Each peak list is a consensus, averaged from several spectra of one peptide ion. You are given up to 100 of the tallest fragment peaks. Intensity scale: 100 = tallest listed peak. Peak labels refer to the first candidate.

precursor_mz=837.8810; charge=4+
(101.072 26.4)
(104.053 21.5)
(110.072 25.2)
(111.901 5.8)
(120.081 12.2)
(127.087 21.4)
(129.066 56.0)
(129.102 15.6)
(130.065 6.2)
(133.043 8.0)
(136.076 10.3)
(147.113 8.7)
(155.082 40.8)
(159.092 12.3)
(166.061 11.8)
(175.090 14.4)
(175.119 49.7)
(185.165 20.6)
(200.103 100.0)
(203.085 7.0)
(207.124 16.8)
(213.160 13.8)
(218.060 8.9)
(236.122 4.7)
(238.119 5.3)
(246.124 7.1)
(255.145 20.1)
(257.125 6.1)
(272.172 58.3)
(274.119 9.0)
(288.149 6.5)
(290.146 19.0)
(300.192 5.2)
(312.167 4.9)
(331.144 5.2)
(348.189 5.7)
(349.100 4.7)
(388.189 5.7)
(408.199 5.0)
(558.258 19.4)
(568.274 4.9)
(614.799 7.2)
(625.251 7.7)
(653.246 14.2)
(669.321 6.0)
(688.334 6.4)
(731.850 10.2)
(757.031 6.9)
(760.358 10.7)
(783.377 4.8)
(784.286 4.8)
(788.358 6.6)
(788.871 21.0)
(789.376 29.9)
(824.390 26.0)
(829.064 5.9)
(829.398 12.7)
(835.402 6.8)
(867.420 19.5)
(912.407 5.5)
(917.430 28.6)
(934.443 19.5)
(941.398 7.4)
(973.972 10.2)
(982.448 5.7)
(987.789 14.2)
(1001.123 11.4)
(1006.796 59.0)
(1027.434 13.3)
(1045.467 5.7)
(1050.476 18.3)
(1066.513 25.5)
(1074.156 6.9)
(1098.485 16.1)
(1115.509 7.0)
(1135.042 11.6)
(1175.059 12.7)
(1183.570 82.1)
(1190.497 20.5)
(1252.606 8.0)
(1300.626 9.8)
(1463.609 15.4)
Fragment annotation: 175.119 y1, 290.146 y2, 288.149 y4²⁺, 388.189 y6²⁺, 1115.509 y9, 558.258 y9²⁺, 614.799 y10²⁺, 688.334 y11²⁺, 731.850 y12²⁺, 788.871 y13²⁺, 824.390 y14²⁺, 917.430 y15²⁺, 973.972 y16²⁺, 1066.513 y18²⁺, 1135.042 y19²⁺, 757.031 y19³⁺, 1183.570 y20²⁺, 789.376 y20³⁺, 1300.626 y22²⁺, 867.420 y22³⁺, 934.443 y24³⁺, 987.789 y25³⁺, 1006.796 y26³⁺, 1050.476 y27³⁺, 1074.156 y28³⁺, 129.066 b2, 200.103 b3, 331.144 b4, 1098.485 y9-NH3, 1175.059 y20-NH3²⁺, 101.072 a2, 175.090 AM-CO internal, 203.085 AM internal, 218.060 GC(cam) internal, 274.119 AAM internal, 348.189 SFL internal, 349.100 MGC(cam) internal, 104.053 imm M, 110.072 imm H, 120.081 imm F, 133.043 imm C(cam), 159.092 imm W
Putative peptide: GAAMGC(cam)SNPHPHGQIWANSFLPNEAEREDR (prob. 0.99)
Matched intensity: 65%
From protein: Galactose-1-phosphate uridylyltransferase (galT, P09148)
Organism: Escherichia coli

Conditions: The sample material stems from Escherichia coli. The fragments were produced by HCD.